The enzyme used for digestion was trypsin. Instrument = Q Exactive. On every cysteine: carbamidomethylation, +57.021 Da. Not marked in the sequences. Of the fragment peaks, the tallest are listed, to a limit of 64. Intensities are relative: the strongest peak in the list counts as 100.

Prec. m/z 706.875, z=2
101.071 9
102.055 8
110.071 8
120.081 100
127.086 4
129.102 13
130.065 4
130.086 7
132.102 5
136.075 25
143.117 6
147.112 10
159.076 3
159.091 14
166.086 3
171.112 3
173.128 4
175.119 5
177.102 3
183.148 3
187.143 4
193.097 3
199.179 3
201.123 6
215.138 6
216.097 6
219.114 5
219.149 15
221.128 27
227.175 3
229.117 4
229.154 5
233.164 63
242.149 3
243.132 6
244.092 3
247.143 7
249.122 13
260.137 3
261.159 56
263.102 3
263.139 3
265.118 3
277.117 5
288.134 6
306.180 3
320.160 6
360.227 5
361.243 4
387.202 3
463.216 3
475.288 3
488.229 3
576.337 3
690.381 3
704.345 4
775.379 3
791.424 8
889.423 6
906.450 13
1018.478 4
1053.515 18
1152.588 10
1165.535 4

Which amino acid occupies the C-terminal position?
K, that is, lysine.

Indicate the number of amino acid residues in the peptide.
It has 12 residues.

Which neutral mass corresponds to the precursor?
Mass (neutral) 1411.735 Da, computed as (m/z − 1.00728) × 2.

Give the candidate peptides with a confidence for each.
LFVFDTNTNTIK
Confidence in the match: 99%

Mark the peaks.
- F immonium, 120.081
- a2, 233.164
- b2, 261.159
- y9, 1053.515
- internal FV-CO, 219.149
- y8, 906.450
- y1-H2O, 129.102
- y1, 147.112
- y10, 1152.588
- y7, 791.424
- y1-NH3, 130.086
- internal FV, 247.143
- internal TI, 215.138
- y8-NH3, 889.423
- internal TN, 216.097
- b3, 360.227
- internal TI-CO, 187.143
- y3, 361.243
- y4, 475.288
- internal FD, 263.102
- y6, 690.381
- internal VFDT, 463.216
- y5, 576.337